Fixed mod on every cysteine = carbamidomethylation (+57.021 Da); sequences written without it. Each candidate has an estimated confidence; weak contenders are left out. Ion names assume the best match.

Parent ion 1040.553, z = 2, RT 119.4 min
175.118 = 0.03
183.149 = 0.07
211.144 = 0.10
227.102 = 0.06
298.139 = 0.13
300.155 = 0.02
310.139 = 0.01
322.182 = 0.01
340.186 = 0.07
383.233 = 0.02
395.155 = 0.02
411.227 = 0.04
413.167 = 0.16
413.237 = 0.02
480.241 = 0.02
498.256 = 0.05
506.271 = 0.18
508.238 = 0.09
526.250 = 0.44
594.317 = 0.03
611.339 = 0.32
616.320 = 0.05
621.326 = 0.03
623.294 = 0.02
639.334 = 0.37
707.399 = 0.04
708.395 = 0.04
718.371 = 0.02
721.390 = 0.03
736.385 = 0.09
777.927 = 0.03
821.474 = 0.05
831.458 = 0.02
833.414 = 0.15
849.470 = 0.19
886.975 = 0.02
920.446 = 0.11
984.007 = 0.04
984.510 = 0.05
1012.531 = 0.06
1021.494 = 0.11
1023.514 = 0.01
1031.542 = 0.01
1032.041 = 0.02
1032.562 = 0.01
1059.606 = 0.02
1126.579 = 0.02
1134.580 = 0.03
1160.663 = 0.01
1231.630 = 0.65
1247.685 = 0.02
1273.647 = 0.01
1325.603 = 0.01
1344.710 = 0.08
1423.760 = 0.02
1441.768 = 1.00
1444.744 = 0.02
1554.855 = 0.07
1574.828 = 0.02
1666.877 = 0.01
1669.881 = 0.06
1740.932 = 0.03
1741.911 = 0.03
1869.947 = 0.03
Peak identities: 175.118 y1; 183.149 a2; 211.144 b2; 227.102 internal PE; 298.139 internal PEA; 300.155 internal ADL; 340.186 b3; 411.227 b4; 413.167 internal PEAD; 498.256 a5; 506.271 y4; 508.238 b5-H2O; 526.250 b5; 611.339 a6; 616.320 y11(2+); 621.326 b6-H2O; 639.334 b6; 708.395 a7; 718.371 b7-H2O; 721.390 y13(2+); 736.385 b7; 777.927 y14(2+); 821.474 a8; 831.458 b8-H2O; 833.414 y7; 849.470 b8; 920.446 y8; 984.007 y18(2+); 984.510 y18(2+)+i; 1021.494 y9; 1031.542 precursor-H2O(2+); 1032.041 precursor-NH3(2+); 1059.606 b10; 1134.580 y10; 1160.663 b11; 1231.630 y11; 1247.685 b12; 1344.710 y12; 1423.760 y13-H2O; 1441.768 y13; 1554.855 y14; 1574.828 b15; 1669.881 y15; 1869.947 y17
Matches:
* LPEADLPLPLTSPTEPSFR (near certain, 99%)
Molecular formula: C95H150N22O30
Calculated monoisotopic mass: 2079.0888 Da
Matched intensity: 92%
Backbone bonds with an ion: 14 of 18
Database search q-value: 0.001
Measured neutral mass: 2079.091 Da
Residues the ladder does not order: P13-E15, P16-F18
Likely interfering peptide: SQM[Oxidation]DKYDLLTNPGLIAAFNPPTELGSPSK (3+), giving 1012.531 y10; 1126.579 y11; 1273.647 y12; 1325.603 b11

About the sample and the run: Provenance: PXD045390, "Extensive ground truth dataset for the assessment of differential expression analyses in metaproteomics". FASP (pure cultures, matrix 1) or S-Trap (matrices 2, 3) lysis and tryptic digestion, C18 desalting; peptides mixed at defined ratios; 1 µg on 75 cm C18 nanoLC, 140 min gradient, Orbitrap Exploris 480 DDA top15. For digestion, trypsin was used. The instrument was Orbitrap Exploris 480, and the fragmentation method was HCD.